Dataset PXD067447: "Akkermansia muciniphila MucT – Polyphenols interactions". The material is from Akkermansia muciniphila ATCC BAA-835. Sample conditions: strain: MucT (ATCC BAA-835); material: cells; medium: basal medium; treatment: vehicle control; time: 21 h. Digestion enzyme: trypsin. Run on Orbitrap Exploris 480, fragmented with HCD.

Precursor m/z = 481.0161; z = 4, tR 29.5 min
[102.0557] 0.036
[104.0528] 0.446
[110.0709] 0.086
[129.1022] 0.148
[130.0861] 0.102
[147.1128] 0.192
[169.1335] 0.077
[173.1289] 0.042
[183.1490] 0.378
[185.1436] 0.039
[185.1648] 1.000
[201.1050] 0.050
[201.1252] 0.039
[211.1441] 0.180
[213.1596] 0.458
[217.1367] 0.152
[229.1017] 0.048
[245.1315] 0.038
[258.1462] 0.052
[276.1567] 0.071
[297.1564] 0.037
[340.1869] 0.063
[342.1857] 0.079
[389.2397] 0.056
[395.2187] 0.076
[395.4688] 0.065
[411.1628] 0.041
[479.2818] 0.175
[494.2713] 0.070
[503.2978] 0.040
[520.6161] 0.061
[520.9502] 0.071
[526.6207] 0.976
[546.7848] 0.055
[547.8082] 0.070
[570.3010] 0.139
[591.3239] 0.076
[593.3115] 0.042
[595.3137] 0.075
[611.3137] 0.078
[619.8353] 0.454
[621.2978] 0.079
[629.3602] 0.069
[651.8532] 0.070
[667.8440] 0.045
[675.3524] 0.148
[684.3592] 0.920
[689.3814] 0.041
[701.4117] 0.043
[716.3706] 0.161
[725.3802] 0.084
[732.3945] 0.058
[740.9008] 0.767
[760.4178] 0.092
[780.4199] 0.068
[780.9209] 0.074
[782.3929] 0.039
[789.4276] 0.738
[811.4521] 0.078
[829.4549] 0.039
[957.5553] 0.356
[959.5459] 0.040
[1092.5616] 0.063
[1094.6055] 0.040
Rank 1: VIMPLEGSHPLRAMLEK
ID confidence: 99%
Modified residues: none | Chemical formula: C85H145N23O23S2 | Calculated mass: 1920.0325 Da | Precursor error: +1.4 ppm | Bond coverage: 10 of 16 | Organism: Akkermansia muciniphila | Neutral mass: 1920.035 Da | Residues the ladder does not order: V1-I2, G7-S8, P10-M14
Labelled peaks: 185.16: a_2+, 526.62: y_14+++, 684.36: y_12++, 740.90: y_13++, 789.43: y_14++, 213.16: b_2+, 619.84: y_11++, 104.05: imm(M), 183.15: internal-PL-CO, 957.56: y_8+, 147.11: y_1+, 211.14: internal-PL, 479.28: y_8++, 217.14: internal-IM-CO, 675.35: y_12-H2O++, 129.10: y_1-H2O+, 570.30: y_15+++, 130.09: y_1-NH3+, 110.07: imm(H), 621.30: internal-PLEGSH, 342.19: internal-IMP, 395.22: y_14++++, 780.92: y_14-NH3++, 276.16: y_2+, 547.81: y_9++, 494.27: y_13+++, 780.42: y_14-H2O++, 395.47: y_14++++ isotope, 340.19: internal-PLE, 732.39: y_13-NH3++, 389.24: y_3+, 258.15: y_2-H2O+, 201.11: internal-MP-CO, 229.10: internal-MP, 411.16: internal-EGSH, 1094.61: y_9+, 245.13: internal-IM, 102.06: imm(E)